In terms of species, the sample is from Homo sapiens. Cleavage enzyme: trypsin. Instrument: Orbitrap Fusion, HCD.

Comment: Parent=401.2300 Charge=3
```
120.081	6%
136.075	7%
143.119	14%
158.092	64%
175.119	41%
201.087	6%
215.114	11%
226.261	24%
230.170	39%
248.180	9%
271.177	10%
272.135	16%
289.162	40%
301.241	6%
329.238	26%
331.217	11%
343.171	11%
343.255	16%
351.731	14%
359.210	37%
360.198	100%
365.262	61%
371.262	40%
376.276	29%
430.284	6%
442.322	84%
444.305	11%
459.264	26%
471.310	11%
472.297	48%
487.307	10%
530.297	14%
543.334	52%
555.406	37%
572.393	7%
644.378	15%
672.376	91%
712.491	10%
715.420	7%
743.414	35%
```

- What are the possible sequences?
  (tmt)-ELAEAVAGGR
How sure: 0.99
Other possibilities: -

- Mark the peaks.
  360.20 y4, 672.38 b4, 158.09 y1-NH3, 543.33 b3, 472.30 b2, 175.12 y1, 289.16 y3, 230.17 cleaved tag, 359.21 b1, 743.41 b5, 459.26 y5, 272.14 y3-NH3, 644.38 a4, 530.30 y6, 444.31 a2, 343.17 y4-NH3, 215.11 y2-NH3, 331.22 a1, 715.42 a5, 201.09 int AE

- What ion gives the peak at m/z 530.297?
  m/z 530.297 is assigned as y6, that is, the last 6 residues (AVAGGR), charge 1+.

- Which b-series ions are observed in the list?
  b1, b2, b3, b4 and b5.

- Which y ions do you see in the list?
  y1, y3, y4, y5 and y6.